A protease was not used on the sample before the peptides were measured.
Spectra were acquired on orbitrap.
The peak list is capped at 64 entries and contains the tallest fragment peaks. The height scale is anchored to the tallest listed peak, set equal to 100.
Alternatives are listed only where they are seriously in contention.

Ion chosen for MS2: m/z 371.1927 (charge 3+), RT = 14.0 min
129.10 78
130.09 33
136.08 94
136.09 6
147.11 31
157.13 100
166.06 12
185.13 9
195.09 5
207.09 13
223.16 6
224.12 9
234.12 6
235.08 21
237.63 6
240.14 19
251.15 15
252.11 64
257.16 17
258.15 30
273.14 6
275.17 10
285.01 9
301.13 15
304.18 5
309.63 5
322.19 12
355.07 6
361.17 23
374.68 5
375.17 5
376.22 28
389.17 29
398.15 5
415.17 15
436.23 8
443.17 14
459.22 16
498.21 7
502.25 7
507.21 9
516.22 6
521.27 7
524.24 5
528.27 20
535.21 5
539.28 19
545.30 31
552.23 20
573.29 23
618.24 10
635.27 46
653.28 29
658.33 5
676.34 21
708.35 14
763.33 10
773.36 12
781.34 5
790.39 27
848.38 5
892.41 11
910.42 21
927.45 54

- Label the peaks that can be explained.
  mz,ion
157.13,a2
136.08,immonium Y
129.10,y1-18
252.11,int(HN)
927.45,y7
130.09,y1-17
545.30,a5
147.11,y1
258.15,y2-17
389.17,int(HNH)
376.22,y3
790.39,y6
573.29,b5
676.34,y5
910.42,y7-17
552.23,int(HNHY)
539.28,y4
257.16,y2-18
301.13,int(HY)
415.17,int(NHY)
251.15,int(LH)
773.36,y6-17
322.19,b3
275.17,y2
224.12,int(HN-28)
185.13,b2
436.23,b4
521.27,y4-18
502.25,int(LHNH)
273.14,int(HY-28)
223.16,int(LH-28)
516.22,int(NHYT)
304.18,b3-18
658.33,y5-18

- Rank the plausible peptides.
  ALHNHYTQK (99%)

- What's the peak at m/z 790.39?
  For m/z 790.39, the assignment is y6: the last 6 residues (NHYTQK), charge 1+.